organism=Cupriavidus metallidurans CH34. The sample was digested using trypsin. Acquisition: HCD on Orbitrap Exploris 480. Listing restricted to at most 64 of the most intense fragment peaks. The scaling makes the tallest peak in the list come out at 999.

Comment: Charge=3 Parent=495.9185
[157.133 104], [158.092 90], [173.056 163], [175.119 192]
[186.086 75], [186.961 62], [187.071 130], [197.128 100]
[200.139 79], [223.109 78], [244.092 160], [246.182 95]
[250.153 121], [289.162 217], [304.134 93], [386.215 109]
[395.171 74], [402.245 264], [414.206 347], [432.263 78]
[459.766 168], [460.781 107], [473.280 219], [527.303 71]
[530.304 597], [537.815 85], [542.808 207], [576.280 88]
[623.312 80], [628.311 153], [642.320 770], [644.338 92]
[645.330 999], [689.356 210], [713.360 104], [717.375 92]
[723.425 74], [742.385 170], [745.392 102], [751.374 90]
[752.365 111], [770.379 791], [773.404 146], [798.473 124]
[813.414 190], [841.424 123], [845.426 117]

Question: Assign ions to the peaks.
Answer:
158.09 → y1-NH3
173.06 → internal DG
175.12 → y1
187.07 → internal DA
244.09 → internal DAG
289.16 → y2
386.22 → a3
402.25 → y3
414.21 → b3
473.28 → y4
530.30 → y5
628.31 → y6-NH3
642.32 → b5
645.33 → y6
713.36 → b6
742.39 → a7
752.37 → b7-H2O
770.38 → b7
841.42 → b8

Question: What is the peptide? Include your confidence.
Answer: {"RQEIDAGADGALNR": "firm"}

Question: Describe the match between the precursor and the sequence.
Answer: The calculated m/z comes out at 495.9183, for an error of +0.3 ppm.

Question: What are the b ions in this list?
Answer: b3, b5, b6, b7 and b8.

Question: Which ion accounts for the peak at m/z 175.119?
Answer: Assignment for m/z 175.119: y1, i.e. the last residue (R), charge 1+.

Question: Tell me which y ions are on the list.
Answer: y1, y2, y3, y4, y5 and y6.